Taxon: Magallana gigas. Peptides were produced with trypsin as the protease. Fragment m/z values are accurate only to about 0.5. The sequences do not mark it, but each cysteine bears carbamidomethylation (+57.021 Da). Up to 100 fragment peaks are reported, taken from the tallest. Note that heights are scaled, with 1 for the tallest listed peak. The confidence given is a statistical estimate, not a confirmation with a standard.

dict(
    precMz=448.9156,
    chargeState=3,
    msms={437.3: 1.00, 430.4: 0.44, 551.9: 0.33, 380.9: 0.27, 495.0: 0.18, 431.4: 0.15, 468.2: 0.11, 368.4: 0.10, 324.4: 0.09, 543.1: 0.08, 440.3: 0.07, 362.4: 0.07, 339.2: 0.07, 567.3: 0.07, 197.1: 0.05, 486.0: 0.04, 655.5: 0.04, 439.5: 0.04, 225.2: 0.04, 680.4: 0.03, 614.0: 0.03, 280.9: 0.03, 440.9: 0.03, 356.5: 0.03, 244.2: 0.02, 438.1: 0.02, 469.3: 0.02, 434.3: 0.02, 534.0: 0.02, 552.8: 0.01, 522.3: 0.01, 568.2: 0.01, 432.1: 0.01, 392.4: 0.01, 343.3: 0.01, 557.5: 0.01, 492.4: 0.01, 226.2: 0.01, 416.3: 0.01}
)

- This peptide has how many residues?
  A total of 12 residues.

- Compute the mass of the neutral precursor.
  Computed: 1343.725 Da. Method: (m/z − 1.00728) × 3.

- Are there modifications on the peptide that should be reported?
  Nope.

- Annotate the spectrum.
  280.9 = y5^2, 324.4 = y6^2, 380.9 = y7^2, 430.4 = y8^2, 495.0 = y9^2, 551.9 = y10^2, 368.4 = y10^3, 339.2 = b3-H2O, 468.2 = b4-H2O, 567.3 = b5-H2O, 680.4 = b6-H2O, 568.2 = b5-H2O iso1

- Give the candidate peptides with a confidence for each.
  ELNEVLSGDKIK (secure, 99%)

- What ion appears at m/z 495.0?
  The peak at m/z 495.0 is assigned to y9^2, which represents the last 9 residues (EVLSGDKIK), charge 2+.

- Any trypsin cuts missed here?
  1 in total, after K10.